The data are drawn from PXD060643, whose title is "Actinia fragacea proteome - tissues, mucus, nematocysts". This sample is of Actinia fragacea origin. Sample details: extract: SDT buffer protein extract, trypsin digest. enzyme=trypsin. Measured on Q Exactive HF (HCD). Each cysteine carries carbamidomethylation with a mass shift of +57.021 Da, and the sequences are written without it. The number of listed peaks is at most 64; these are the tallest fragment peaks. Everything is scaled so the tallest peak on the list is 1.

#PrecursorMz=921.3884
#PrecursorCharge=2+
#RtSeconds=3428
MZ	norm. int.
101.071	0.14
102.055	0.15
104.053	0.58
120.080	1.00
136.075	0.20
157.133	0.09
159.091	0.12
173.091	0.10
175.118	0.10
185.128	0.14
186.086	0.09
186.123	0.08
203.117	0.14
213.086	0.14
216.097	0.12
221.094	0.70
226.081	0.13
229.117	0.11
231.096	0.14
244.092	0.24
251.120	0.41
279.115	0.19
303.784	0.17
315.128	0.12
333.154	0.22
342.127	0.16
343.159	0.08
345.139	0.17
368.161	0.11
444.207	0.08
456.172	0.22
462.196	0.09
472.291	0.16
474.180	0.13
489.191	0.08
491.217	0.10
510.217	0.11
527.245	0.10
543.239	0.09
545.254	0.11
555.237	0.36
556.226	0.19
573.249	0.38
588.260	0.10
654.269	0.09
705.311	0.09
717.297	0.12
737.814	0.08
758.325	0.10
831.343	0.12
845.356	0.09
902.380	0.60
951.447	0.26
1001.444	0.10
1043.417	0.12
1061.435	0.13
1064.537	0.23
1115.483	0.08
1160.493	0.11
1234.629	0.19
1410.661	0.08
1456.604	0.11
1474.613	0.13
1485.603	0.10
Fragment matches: y2+ +MA at 221.094, y3+ +F at 368.161, b2+ +ET at 231.096, b4+ +EN at 474.180, b5+ +V at 573.249, b7+ +GS at 717.297, b10+ +SQE at 1061.435, b11+ +V at 1160.493, b14+ +ENA at 1474.613, b2-H2O+ at 213.086, b3-H2O+ at 342.127, b4-H2O+ at 456.172, b5-H2O+ at 555.237, b5-NH3+ at 556.226, b10-H2O+ at 1043.417, b14-H2O+ at 1456.604, a1+ at 102.055, a5+ at 545.254, internal NA at 186.086, internal SQ at 216.097, internal EN-H2O at 226.081, internal EV at 229.117, internal EN at 244.092, internal FM-CO at 251.120, internal FM at 279.115, internal ENA at 315.128, internal NAF at 333.154, internal ENV at 343.159, internal TEN at 345.139, internal TENV at 444.207, internal ENAF at 462.196, imm(Q) at 101.071, imm(M) at 104.053, imm(F) at 120.080
Peptide: ETENVGSSQEVENAFMA
Match confidence: 0.99
Other contenders: none found
Modified residues: none
Intensity explained: 64%
Source protein: Spectrin alpha chain, non-erythrocytic 1-like (LOC116308157, A0A6P8J9G7)
Peptide ends: one end was not made by the enzyme
Order not shown by the fragments: E1-T2, E3-N4, G6-S7, S8-E10, E12-A14, M16-A17